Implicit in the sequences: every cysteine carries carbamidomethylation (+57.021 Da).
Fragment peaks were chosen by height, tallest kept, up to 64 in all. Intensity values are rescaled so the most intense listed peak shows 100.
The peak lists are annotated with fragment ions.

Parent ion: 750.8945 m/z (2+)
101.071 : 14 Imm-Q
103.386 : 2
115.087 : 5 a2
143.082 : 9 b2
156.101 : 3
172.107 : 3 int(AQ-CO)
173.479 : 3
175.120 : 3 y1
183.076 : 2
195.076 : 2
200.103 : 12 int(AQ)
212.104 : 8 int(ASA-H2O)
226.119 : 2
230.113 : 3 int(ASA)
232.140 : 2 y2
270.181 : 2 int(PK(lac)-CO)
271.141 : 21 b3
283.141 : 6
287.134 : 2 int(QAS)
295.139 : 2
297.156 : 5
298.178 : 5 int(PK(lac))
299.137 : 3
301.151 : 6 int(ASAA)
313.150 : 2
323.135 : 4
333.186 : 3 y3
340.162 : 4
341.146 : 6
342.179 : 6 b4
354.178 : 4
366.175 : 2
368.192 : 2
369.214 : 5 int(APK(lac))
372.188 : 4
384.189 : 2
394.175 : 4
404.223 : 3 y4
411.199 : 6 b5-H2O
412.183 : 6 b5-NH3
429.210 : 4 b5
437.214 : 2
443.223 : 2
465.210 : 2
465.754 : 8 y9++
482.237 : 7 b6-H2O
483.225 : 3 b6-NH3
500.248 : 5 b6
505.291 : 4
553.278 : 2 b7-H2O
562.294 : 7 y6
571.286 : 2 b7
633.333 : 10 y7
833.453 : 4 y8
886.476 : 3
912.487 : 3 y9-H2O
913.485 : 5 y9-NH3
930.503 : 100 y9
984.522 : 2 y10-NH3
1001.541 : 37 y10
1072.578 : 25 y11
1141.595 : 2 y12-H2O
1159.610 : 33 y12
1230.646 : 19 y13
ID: AAQASAAPK(lac)AGTATGR
ID confidence: 90%
Next best: none close
Mods: lactylation on K9
Calculated monoisotopic mass: 1499.7692 Da
Intensity explained: 84%
Cleavage: one end was not made by the enzyme
Residues whose order the peaks leave open: G11-T12

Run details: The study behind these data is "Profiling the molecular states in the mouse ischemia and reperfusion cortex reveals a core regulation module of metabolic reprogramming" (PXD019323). The analysed material came from Mus musculus. Brain tissue lysed in 8 M urea, reduced, alkylated, trypsin digested; lactylpeptides enriched with pan anti-lactyllysine antibody beads; nanoLC (EASY-nLC 1000, 15 cm C18) on Q Exactive Plus, DDA top 12. For digestion, trypsin was used. Precursors were fragmented using HCD; instrument: Q Exactive Plus.